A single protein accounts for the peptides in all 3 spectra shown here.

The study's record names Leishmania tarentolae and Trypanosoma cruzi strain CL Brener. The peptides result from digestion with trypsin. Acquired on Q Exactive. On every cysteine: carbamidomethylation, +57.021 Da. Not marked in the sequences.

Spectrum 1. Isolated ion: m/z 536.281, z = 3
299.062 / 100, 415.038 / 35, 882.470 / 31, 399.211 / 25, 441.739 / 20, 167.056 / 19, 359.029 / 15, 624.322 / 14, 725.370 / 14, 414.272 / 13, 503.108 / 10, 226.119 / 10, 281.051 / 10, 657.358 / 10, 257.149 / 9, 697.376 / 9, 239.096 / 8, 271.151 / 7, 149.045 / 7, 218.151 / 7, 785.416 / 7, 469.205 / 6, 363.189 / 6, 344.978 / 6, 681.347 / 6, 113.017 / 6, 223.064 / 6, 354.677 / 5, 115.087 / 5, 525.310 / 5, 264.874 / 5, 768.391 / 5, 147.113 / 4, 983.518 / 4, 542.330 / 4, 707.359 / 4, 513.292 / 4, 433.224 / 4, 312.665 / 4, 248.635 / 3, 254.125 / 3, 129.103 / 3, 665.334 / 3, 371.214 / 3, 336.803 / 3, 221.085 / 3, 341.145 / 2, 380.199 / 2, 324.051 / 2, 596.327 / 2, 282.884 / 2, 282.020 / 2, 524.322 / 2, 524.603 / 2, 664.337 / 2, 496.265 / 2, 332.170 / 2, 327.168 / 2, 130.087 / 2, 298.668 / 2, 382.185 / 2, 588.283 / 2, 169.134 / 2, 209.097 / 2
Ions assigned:
147.113 → y1+
218.151 → y2+
414.272 → y4+
542.330 → y5+
657.358 → y6+
785.416 → y7+
882.470 → y8+
441.739 → y8++
983.518 → y9+
271.151 → b2+
399.211 → b3+
496.265 → b4+
248.635 → b4++
624.322 → b5+
312.665 → b5++
725.370 → b6+
363.189 → b6++
129.103 → y1-H2O+
130.087 → y1-NH3+
525.310 → y5-NH3+
768.391 → y7-NH3+
433.224 → y8-NH3++
254.125 → b2-NH3+
382.185 → b3-NH3+
707.359 → b6-H2O+
354.677 → b6-NH3++
588.283 → b10-H2O++
371.214 → a3+
596.327 → a5+
697.376 → a6+
327.168 → int PQT
341.145 → int PQD
469.205 → int PQDQ
ID: NRQPQTPQDQPVAK - very high

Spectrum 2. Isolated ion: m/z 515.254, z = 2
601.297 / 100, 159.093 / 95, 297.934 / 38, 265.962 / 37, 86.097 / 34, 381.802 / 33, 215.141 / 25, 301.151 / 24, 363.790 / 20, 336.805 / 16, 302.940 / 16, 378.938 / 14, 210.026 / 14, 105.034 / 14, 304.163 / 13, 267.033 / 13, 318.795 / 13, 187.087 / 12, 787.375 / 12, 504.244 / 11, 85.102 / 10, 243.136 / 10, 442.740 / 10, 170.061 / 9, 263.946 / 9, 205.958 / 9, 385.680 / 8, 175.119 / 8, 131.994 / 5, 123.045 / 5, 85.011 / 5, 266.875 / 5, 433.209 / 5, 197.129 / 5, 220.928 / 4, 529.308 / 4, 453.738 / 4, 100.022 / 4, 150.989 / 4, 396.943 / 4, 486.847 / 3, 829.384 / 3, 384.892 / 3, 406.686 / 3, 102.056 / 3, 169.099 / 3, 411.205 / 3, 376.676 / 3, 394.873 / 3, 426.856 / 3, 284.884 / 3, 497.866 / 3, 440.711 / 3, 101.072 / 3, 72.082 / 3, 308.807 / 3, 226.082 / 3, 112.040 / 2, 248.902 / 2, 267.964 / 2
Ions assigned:
175.119 → y1+
304.163 → y2+
433.209 → y3+
504.244 → y4+
601.297 → y5+
301.151 → y5++
787.375 → y6+
243.136 → b2+
385.680 → y6-NH3++
411.205 → b3-H2O+
102.056 → a1+
215.141 → a2+
169.099 → int PA
86.097 → imm(L/I)
159.093 → imm(W)
ID: ELWPAEER - very high

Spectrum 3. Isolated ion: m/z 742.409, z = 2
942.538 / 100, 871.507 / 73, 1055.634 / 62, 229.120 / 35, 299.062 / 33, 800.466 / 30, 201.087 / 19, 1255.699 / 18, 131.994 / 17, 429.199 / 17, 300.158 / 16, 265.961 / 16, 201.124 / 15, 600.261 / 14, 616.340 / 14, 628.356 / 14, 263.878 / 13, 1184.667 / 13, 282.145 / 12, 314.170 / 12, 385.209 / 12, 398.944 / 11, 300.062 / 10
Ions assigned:
616.340 → y5+
800.466 → y7+
871.507 → y8+
942.538 → y9+
1055.634 → y10+
1184.667 → y11+
1255.699 → y12+
628.356 → y12++
229.120 → b2+
300.158 → b3+
429.199 → b4+
282.145 → b3-H2O+
201.124 → a2+
201.087 → int AE
314.170 → int AEL
385.209 → int AELA
ID: EVAELAAAIRPSEK - very high

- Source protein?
  LA RNA binding protein, putative (Tc00.1047053511367.60, Q4DYI6, Trypanosoma cruzi).

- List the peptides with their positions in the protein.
  EVAELAAAIRPSEK (59-72), NRQPQTPQDQPVAK (196-209), ELWPAEER (239-246).

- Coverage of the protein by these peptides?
  36 of 333 amino acid residues (11%).